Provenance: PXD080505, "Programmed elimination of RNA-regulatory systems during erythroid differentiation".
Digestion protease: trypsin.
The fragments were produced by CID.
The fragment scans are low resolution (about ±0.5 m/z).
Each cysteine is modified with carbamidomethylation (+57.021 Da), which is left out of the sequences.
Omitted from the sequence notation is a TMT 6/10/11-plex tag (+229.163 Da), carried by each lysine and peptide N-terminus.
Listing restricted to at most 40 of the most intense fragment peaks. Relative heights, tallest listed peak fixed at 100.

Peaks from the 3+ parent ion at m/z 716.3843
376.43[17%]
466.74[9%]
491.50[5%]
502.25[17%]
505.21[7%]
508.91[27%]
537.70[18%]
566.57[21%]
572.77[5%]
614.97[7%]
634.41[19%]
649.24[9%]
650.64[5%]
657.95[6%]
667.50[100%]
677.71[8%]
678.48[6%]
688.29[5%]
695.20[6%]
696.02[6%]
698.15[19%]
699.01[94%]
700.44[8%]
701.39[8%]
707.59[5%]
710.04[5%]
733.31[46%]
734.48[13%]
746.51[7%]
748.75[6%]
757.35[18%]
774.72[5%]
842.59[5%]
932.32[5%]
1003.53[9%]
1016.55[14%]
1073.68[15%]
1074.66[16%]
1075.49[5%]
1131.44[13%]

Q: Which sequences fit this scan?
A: DVGSSAWAAGPSVVEEK - 99%

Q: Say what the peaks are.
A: y1 376.43; b7++ 466.74; b8++ 502.25; y2 505.21; y7++ 508.91; y8++ or b9++ 537.70; b10++ 566.57; y9++ 572.77; b11++ 614.97; y3 634.41; b13-H2O++ 699.01; y11++ 701.39; y4 733.31; y4 isotope 734.48; b6 746.51; b14++ 757.35; b7 932.32; b8 1003.53; y7 1016.55; y8 1073.68; b9 1074.66; b9 isotope 1075.49; b10 1131.44

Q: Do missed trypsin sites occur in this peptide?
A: No.

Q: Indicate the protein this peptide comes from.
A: Serine/threonine-protein phosphatase 6 regulatory subunit 2 (Ppp6r2, Q8R3Q2, Mus musculus), residues 708 to 724.

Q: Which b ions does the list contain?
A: b6, b7, b8, b9, b10, b11 and b14.

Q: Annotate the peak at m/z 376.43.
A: m/z 376.43 is labelled y1, which refers to the last residue (K), charge 1+.